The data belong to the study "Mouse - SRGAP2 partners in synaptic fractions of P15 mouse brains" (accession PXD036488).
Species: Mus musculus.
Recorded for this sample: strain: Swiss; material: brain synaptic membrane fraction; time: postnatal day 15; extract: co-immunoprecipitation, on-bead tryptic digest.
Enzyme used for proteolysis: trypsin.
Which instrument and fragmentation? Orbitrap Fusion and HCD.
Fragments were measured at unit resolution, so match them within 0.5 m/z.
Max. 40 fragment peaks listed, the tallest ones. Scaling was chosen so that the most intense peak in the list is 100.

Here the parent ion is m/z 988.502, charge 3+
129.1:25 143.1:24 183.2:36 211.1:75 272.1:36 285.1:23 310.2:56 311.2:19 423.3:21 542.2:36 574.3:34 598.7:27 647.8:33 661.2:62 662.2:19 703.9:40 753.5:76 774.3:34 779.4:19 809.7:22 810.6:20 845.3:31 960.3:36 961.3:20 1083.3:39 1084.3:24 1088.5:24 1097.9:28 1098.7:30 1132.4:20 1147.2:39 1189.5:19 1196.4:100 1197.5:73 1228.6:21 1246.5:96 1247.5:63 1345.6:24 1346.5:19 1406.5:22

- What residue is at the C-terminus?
  Arginine, i.e. R.

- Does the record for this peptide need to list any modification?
  Yes, it is modified: oxidation on M1.

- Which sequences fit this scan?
  M[Oxidation]ANYRNTSEIPLVLVGTQDAISSTNPR - secure

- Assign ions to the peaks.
  272.1 y2+ | 423.3 y8++ | 542.2 b9++ | 574.3 y5+ | 598.7 b10++ | 661.2 y6+ | 662.2 y6+ iso1 | 703.9 b12++ | 753.5 b13++ | 774.3 y7+ | 779.4 y15++ | 809.7 b14++ | 845.3 y8+ | 960.3 y9+ | 961.3 y9+ iso1 | 1083.3 b9+ | 1084.3 b9+ iso1 | 1088.5 y10+ | 1189.5 y11+ | 1196.4 b10+ | 1197.5 b10+ iso1 | 1228.6 y12-H2O+ | 1246.5 y12+ | 1247.5 y12+ iso1 | 1345.6 y13+ | 1406.5 b12+

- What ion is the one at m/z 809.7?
  m/z 809.7 corresponds to b14++, i.e. the first 14 residues (MANYRNTSEIPLVL), charge 2+.